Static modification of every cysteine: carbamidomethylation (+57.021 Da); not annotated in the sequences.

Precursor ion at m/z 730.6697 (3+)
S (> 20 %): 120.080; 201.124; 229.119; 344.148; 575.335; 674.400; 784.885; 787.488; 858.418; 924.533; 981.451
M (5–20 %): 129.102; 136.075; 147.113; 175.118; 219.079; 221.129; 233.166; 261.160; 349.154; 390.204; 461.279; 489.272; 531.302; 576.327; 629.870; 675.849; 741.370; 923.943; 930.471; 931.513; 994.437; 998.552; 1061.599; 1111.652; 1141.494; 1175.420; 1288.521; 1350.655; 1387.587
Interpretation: DIDMFSMCEHHLVPFVGR
Confidence: 99%
Other candidates: none found
PTMs: only the fixed ones
Calculated mass: 2188.9856 Da
Cleavages seen: 12 of 17
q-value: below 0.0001
Protein match: GTP cyclohydrolase 1 (Gch1, Q05915)
Location: 125-142
Precursor neutral mass: 2188.987 Da
What each peak is: 120.080: imm(F) | 175.118: y1 | 201.124: a2 | 229.119: b2 | 344.148: b3 | 531.302: y9++ | 575.335: y5 | 674.400: y6 | 675.849: y11++ | 741.370: y12++ | 784.885: y13++ | 787.488: y7 | 858.418: y14++ | 923.943: y15++ | 924.533: y8 | 981.451: y16++ | 1061.599: y9 | 1350.655: y11

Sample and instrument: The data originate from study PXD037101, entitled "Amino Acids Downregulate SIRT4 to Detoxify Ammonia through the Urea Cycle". The biological material was derived from Mus musculus. Protein cleavage by trypsin. The measurements used Orbitrap Fusion Lumos as the mass spectrometer and HCD for fragmentation.